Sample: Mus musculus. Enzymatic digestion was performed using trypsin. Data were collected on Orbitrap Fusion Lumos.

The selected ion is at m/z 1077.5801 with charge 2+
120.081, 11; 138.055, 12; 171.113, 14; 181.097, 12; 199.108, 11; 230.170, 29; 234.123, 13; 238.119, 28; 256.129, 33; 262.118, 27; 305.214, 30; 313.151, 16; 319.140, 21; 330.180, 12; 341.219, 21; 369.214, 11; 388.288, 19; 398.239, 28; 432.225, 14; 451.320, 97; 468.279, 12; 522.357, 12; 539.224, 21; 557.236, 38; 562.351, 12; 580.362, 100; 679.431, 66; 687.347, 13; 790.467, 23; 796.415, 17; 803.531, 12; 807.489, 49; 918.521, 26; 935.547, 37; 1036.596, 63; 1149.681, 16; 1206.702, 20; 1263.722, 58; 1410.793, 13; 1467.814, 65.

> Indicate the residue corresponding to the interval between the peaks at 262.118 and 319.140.
Measured gap 57.022 versus residue mass 57.021: a match to glycine (G).

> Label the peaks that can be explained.
m/z 451.32: y_1
m/z 580.36: y_2
m/z 679.43: y_3
m/z 807.49: y_4
m/z 935.55: y_5
m/z 1036.60: y_6
m/z 1149.68: y_7
m/z 1206.70: y_8
m/z 1263.72: y_9
m/z 1410.79: y_10
m/z 1467.81: y_11
m/z 918.52: y_15++
m/z 262.12: b_2
m/z 319.14: b_3
m/z 687.35: b_7
m/z 562.35: y_2-H2O
m/z 790.47: y_4-NH3
m/z 557.24: b_6-NH3
m/z 234.12: a_2
m/z 171.11: GI internal
m/z 181.10: PT-H2O internal
m/z 199.11: PT internal
m/z 238.12: GPT-H2O internal
m/z 256.13: GPT internal
m/z 313.15: GPTG internal
m/z 369.21: PTGI internal
m/z 120.08: imm. F
m/z 305.21: tag ion

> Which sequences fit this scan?
NFGPTGIGFGGLTQQVEK(tmtpro)
Posterior probability: 99%

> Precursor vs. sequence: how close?
The deviation from the calculated m/z of 1077.5794 is +0.7 ppm.

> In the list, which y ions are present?
y1, y2, y3, y4, y5, y6, y7, y8, y9, y10, y11 and y15.